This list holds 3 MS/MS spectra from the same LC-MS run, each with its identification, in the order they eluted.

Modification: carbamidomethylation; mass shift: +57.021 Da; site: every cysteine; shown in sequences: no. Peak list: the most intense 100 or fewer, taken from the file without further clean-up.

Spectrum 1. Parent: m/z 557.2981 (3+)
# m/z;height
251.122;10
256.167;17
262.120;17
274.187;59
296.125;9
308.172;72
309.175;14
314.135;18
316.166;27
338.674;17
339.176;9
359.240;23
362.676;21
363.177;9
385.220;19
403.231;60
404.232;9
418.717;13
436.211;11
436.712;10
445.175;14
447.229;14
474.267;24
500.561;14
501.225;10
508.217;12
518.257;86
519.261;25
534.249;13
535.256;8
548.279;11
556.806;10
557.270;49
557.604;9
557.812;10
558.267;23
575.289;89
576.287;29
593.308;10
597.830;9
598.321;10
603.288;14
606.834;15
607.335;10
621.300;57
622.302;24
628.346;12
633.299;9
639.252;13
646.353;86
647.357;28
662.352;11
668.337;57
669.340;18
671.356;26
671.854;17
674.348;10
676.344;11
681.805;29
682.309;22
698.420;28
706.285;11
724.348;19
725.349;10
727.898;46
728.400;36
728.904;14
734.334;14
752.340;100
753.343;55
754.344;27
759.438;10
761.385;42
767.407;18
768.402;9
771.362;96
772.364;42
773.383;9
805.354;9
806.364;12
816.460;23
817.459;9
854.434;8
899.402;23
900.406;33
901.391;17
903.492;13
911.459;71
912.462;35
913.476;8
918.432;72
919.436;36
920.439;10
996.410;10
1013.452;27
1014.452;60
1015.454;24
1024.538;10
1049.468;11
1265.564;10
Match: LRPEGDVSGLATDIAR, confident
Calculated mass: 1668.8795 Da | Bond coverage: 7 of 15 | Source protein: ParBC domain-containing protein (padC, Q1D3H3)
Explained peaks:
  359.240 y(3)
  418.717 b(8)-H2O^2
  447.229 b(9)-H2O^2
  474.267 y(4)
  628.346 y(6)-H2O
  646.353 y(6)
  647.357 y(6) iso1
  668.337 b(6)
  669.340 b(6) iso1
  759.438 y(7)
  767.407 b(7)
  816.460 y(8)
  817.459 y(8) iso1
  854.434 b(8)
  903.492 y(9)
  911.459 b(9)
  912.462 b(9) iso1
  1024.538 b(10)

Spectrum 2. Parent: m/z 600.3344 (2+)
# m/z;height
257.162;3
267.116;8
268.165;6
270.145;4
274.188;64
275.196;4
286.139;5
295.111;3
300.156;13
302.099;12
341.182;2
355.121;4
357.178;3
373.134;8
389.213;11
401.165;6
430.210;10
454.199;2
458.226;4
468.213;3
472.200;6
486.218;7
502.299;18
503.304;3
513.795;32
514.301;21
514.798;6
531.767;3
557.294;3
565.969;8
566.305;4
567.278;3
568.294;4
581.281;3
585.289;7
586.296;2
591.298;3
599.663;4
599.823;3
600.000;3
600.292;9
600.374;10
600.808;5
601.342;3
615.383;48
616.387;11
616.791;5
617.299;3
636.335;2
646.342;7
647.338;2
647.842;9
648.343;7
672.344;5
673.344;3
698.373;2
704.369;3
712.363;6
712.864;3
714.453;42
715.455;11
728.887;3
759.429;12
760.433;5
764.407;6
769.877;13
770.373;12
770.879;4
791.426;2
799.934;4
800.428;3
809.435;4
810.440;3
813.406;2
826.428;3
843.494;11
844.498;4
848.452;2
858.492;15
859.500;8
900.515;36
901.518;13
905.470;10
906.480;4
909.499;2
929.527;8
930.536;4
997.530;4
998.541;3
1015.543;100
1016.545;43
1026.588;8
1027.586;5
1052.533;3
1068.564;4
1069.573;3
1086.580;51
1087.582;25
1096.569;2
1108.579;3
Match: IADGEVLLDVR, confident
Calculated mass: 1198.6558 Da | Bond coverage: 9 of 10 | Source protein: L-seryl-tRNA(Sec) selenium transferase (selA, Q1D729)
Explained peaks:
  257.162 y(2)-NH3
  274.188 y(2)
  286.139 int GEV
  300.156 b(3)
  302.099 int DGE
  357.178 b(4)
  373.134 int ADGE
  389.213 y(3)
  401.165 int DGEV
  458.226 a(5)
  468.213 b(5)-H2O
  486.218 b(5)
  502.299 y(4)
  503.304 y(4) iso1
  557.294 a(6)
  567.278 b(6)-H2O
  585.289 b(6)
  586.296 b(6) iso1
  615.383 y(5)
  616.387 y(5) iso1
  698.373 b(7)
  714.453 y(6)
  715.455 y(6) iso1
  843.494 y(7)
  844.498 y(7) iso1
  900.515 y(8)
  901.518 y(8) iso1
  997.530 y(9)-H2O
  998.541 y(9)-H2O iso1
  1015.543 y(9)
  1016.545 y(9) iso1
  1068.564 y(10)-H2O
  1069.573 y(10)-H2O iso1
  1086.580 y(10)
  1087.582 y(10) iso1
Likely co-fragmented peptide: TAPAVLEELGAK (2+, m/z 599.84): b(3) 270.145, b(4) 341.182, y(6) 646.342, y(7) 759.429, y(8) 858.492, y(9) 929.527, y(10) 1026.588

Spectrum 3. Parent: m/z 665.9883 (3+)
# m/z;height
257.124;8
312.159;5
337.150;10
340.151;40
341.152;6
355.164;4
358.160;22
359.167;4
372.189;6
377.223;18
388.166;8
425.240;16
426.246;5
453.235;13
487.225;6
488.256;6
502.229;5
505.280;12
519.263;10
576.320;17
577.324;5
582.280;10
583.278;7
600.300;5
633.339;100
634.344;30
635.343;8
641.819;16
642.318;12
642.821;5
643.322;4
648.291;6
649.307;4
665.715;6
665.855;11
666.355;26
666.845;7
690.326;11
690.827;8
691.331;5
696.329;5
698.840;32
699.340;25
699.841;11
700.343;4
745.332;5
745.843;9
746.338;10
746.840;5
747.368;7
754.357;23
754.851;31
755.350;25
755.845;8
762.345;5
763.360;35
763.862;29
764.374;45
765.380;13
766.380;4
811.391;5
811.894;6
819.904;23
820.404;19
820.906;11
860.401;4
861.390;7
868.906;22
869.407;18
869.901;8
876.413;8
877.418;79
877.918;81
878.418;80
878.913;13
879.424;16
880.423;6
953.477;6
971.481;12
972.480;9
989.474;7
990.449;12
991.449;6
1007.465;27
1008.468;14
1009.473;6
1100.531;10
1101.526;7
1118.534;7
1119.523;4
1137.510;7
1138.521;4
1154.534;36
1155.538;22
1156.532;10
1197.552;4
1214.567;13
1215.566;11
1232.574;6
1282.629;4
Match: EIDLENKFENMGAQMVK, confident
Calculated mass: 1994.9441 Da | Bond coverage: 13 of 16 | Source protein: Chaperonin GroEL 1 (groEL1, Q1D3Y5)
Explained peaks:
  257.124 int GAQ
  340.151 b(3)-H2O
  341.152 b(3)-H2O iso1
  358.160 b(3)
  359.167 b(3) iso1
  372.189 int ENK
  377.223 y(3)
  388.166 int MGAQ
  453.235 b(4)-H2O
  488.256 y(4)-NH3
  505.280 y(4)
  576.320 y(5)
  577.324 y(5) iso1
  582.280 b(5)-H2O
  583.278 b(5)-H2O iso1
  633.339 y(6)
  634.344 y(6) iso1
  635.343 y(6) iso2
  641.819 y(11)^2
  642.318 y(11)^2 iso1
  642.821 y(11)^2 iso2
  643.322 y(11)^2 iso3
  690.326 y(12)-NH3^2
  690.827 y(12)-NH3^2 iso1
  691.331 y(12)-NH3^2 iso2
  696.329 b(6)-H2O
  698.840 y(12)^2
  699.340 y(12)^2 iso1
  699.841 y(12)^2 iso2
  700.343 y(12)^2 iso3
  746.338 b(13)^2
  746.840 b(13)^2 iso1
  754.357 y(13)-H2O^2
  754.851 y(13)-NH3^2
  755.350 y(13)-NH3^2 iso1
  763.360 y(13)^2
  763.862 y(13)^2 iso1
  764.374 y(7)
  765.380 y(7) iso1
  766.380 y(7) iso2
  811.391 y(14)-NH3^2
  811.894 y(14)-NH3^2 iso1
  819.904 y(14)^2
  820.404 y(14)^2 iso1
  820.906 y(14)^2 iso2
  861.390 y(8)-NH3
  868.906 y(15)-NH3^2
  869.407 y(15)-NH3^2 iso1
  869.901 y(15)-NH3^2 iso2
  877.418 y(15)^2
  877.918 y(15)^2 iso1
  878.418 y(15)^2 iso2
  878.913 y(15)^2 iso3
  971.481 b(8)-H2O
  972.480 b(8)-H2O iso1
  990.449 y(9)-NH3
  991.449 y(9)-NH3 iso1
  1007.465 y(9)
  1008.468 y(9) iso1
  1009.473 y(9) iso2
  1100.531 b(9)-H2O
  1101.526 b(9)-H2O iso1
  1118.534 b(9)
  1137.510 y(10)-NH3
  1138.521 y(10)-NH3 iso1
  1154.534 y(10)
  1155.538 y(10) iso1
  1156.532 y(10) iso2
  1214.567 b(10)-H2O
  1215.566 b(10)-H2O iso1
  1232.574 b(10)
  1282.629 y(11)

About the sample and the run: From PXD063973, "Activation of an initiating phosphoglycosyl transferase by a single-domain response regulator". This one is from Myxococcus xanthus DK 1622. Experimental condition: strain: DK1622 background; material: cells. Digestion was done with trypsin. Instrument: Orbitrap Exploris 480; fragmentation: HCD.